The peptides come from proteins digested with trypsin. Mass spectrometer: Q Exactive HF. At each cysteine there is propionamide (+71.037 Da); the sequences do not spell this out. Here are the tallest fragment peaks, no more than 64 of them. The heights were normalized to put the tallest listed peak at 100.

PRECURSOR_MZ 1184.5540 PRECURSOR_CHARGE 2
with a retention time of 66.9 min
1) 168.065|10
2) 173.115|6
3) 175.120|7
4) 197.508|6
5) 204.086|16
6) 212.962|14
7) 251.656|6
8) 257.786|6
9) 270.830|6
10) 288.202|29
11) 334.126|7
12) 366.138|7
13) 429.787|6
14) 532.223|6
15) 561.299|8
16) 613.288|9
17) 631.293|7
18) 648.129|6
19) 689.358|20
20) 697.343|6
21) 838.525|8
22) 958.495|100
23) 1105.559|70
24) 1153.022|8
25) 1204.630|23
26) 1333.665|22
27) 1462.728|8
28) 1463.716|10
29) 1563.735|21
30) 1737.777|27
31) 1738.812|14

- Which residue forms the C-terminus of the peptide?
  Arginine (R)

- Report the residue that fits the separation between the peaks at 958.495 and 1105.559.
  The gap equals 147.064 and corresponds to phenylalanine (F), which has a residue mass of 147.068.

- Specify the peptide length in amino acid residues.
  The peptide is 22 residues long.

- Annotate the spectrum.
  958.495 y10, 1105.559 y11, 288.202 y2, 1204.630 y12, 1333.665 y13, 689.358 y7, 613.288 b6-H2O, 561.299 y5, 1462.728 y14, 631.293 b6, 175.120 y1

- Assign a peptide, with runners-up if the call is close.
  VDSDTLCTEEVFPTAGAGTDLR
Confidence in the match: 0.99
Next best: none close

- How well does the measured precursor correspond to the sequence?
  The error is +1.4 ppm relative to the theoretical m/z of 1184.5523.

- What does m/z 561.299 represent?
  The signal at m/z 561.299 corresponds to y5, namely the last 5 residues (GTDLR), charge 1+.